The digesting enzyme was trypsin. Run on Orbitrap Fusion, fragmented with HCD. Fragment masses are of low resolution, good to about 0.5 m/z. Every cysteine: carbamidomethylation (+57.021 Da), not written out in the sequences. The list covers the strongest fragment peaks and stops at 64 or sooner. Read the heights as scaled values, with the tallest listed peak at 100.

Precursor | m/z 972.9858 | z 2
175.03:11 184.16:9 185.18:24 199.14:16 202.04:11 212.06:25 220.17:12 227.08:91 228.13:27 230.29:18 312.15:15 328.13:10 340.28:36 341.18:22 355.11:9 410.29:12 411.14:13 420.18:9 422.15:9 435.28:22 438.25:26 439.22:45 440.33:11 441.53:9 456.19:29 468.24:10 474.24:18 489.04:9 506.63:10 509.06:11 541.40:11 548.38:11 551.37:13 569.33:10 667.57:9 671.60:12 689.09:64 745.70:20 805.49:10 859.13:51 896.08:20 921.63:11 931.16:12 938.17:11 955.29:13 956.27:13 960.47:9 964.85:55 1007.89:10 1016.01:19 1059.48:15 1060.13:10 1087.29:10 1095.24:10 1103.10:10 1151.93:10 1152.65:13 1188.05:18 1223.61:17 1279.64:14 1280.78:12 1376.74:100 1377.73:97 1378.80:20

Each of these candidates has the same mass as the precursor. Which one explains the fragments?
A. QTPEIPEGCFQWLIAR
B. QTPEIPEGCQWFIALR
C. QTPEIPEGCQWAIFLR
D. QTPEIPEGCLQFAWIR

C, sequence QTPEIPEGCQWAIFLR. The matched b and y ions number 8 for A, 9 for B, 11 for C and 9 for D.

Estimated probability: 0.99
Annotated peaks: y1 at 175.03, y3 at 435.28, y4 at 548.38, y6 at 805.49, y10 at 1279.64, y11 at 1376.74, y11++ at 689.09, y12++ at 745.70, b2 at 230.29, b4 at 456.19, b5 at 569.33, b2-H2O at 212.06, b4-H2O at 438.25, b4-NH3 at 439.22, b5-H2O at 551.37, a2 at 202.04, a5 at 541.40, p-NH3++ at 964.85, b4-NH3 iso1 at 440.33, y10 iso1 at 1280.78, y11 iso1 at 1377.73